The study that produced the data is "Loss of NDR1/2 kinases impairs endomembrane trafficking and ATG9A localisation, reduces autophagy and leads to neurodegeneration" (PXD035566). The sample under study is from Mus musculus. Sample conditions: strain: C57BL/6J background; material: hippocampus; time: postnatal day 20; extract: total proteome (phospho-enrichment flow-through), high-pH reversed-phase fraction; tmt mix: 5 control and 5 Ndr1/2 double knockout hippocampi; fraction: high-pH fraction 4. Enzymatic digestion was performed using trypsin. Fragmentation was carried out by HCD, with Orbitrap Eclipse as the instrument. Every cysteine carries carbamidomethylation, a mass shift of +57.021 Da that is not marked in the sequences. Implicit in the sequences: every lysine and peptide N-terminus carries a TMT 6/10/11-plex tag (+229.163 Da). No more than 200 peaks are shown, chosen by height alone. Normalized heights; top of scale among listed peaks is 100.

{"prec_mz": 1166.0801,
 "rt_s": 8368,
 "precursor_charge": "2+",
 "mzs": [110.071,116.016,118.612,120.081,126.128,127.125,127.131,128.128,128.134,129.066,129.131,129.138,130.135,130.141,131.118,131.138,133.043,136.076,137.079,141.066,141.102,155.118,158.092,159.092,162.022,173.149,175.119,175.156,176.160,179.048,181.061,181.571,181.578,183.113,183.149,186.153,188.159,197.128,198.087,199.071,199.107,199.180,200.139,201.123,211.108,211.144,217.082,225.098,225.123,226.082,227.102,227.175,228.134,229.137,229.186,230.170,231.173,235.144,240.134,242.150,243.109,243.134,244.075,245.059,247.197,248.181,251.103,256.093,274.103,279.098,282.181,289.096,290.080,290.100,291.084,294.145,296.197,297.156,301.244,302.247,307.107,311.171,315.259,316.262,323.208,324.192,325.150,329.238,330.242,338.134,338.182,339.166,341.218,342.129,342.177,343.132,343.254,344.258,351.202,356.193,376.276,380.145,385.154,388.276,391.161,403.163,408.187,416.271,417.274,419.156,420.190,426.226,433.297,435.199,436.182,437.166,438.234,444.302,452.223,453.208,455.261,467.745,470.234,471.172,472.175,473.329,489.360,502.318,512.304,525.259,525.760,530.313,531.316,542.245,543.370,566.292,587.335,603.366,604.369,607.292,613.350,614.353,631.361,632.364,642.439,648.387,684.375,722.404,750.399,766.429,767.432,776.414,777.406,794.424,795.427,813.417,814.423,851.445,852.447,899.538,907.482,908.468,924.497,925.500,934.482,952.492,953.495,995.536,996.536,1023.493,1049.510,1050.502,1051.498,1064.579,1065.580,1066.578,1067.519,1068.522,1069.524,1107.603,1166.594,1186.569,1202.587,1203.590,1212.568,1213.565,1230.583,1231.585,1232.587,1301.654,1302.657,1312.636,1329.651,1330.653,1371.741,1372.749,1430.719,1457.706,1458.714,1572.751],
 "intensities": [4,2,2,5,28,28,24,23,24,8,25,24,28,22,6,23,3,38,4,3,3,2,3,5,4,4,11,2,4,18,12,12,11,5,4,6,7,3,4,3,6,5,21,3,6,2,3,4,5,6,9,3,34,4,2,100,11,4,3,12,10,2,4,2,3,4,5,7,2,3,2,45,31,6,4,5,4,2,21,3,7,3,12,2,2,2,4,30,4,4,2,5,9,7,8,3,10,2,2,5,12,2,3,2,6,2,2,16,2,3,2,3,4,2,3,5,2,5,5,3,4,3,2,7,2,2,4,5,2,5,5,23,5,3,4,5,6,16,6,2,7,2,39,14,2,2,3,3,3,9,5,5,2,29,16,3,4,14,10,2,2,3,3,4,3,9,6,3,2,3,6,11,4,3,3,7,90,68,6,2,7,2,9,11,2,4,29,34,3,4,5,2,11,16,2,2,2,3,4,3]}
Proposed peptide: VSNTYGTDYVQNLNLLQC
Conf.: 0.99
Monoisotopic mass: 2330.1416 Da
Precursor error: +1.8 ppm
Bond coverage: 14 of 17
Precursor neutral mass: 2330.146 Da
Stretches of unproven order: N12-L15
Identified fragments: y1 179.048; y2 307.107; y3 420.190; b1 329.238; b2 416.271; b3 530.313; b4 631.361; b5 794.424; b6 851.445; b7 952.492; b8 1067.519; b9 1230.583; b10 1329.651; b11 1457.706; y2-H2O 289.096; y2-NH3 290.080; y3-NH3 403.163; b3-H2O 512.304; b4-H2O 613.350; b5-H2O 776.414; b7-H2O 934.482; b8-H2O 1049.510; b8-NH3 1050.502; b9-H2O 1212.568; b9-NH3 1213.565; b10-NH3 1312.636; a1 301.244; a2 388.276; a3 502.318; a4 603.366; a5 766.429; a7 924.497; a9 1202.587; a10 1301.654; internal GTD-H2O 256.093; internal GTD 274.103; internal LNL 341.218; internal VQN 342.177; internal QNL 356.193; internal TDY 380.145; internal NTYG 436.182; internal YGTD 437.166; internal VQNL 455.261; internal QNLN 470.234; C(cam) immonium 133.043; Y immonium 136.076; tag ion 230.170; tag reporter 126.128; tag reporter 127.125; tag reporter 127.131; tag reporter 128.128; tag reporter 128.134; tag reporter 129.131; tag reporter 129.138; tag reporter 130.135; tag reporter 130.141; tag reporter 131.138; Y immonium 13C 137.079; tag ion 13C 231.173; y2-H2O 13C 290.100; y2-NH3 13C 291.084; a1 13C 302.247; b1 13C 330.242; b2 13C 417.274; b3 13C 531.316; a4 13C 604.369; b4-H2O 13C 614.353; b4 13C 632.364; a5 13C 767.432; b5 13C 795.427; b6 13C 852.447; a7 13C 925.500; b7 13C 953.495; b8-NH3 13C 1051.498; b8 13C 1068.522; b8 13C2 1069.524; a9 13C 1203.590; b9 13C 1231.585; b9 13C2 1232.587; a10 13C 1302.657; b10 13C 1330.653; b11 13C 1458.714